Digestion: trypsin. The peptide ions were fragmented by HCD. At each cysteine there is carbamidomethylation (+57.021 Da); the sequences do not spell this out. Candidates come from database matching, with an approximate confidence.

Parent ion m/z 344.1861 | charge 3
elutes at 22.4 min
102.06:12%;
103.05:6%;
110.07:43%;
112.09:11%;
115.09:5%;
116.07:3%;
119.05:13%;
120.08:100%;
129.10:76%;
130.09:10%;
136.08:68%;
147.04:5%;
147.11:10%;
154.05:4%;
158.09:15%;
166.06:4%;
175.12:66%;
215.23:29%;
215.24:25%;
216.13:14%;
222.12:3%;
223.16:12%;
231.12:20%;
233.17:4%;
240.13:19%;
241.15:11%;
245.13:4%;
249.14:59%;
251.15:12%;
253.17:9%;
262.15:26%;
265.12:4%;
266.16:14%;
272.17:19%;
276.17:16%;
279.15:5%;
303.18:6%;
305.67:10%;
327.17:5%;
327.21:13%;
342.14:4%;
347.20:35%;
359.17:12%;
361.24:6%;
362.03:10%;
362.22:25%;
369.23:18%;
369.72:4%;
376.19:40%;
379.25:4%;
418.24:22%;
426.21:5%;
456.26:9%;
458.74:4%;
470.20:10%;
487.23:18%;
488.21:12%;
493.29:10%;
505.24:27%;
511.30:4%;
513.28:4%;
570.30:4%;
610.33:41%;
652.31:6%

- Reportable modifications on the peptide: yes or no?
  Nope.

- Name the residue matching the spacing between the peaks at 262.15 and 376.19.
  Observed difference: 114.04. Matching residue: asparagine (N). Residue mass: 114.04.

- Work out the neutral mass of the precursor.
  Applying (m/z − 1.00728) × 3 yields 1029.536 Da.

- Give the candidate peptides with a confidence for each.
  KHLFENSR
Posterior probability: 99%

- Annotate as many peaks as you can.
  175.12 [y_1+], 262.15 [y_2+], 376.19 [y_3+], 505.24 [y_4+], 652.31 [y_5+], 266.16 [b_2+], 379.25 [b_3+], 158.09 [y_1-NH3+], 245.13 [y_2-NH3+], 359.17 [y_3-NH3+], 487.23 [y_4-H2O+], 488.21 [y_4-NH3+], 249.14 [b_2-NH3+], 361.24 [b_3-H2O+], 362.22 [b_3-NH3+], 223.16 [int HL-CO], 251.15 [int HL], 102.06 [immonium E], 110.07 [immonium H], 112.09 [immonium R-NH3], 120.08 [immonium F]

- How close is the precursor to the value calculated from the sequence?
  Calculation gives m/z 344.1858, hence an error of +0.9 ppm.

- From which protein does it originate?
  Outer mitochondrial transmembrane helix translocase (ATAD1, Q8NBU5, Homo sapiens), residues 114 to 121.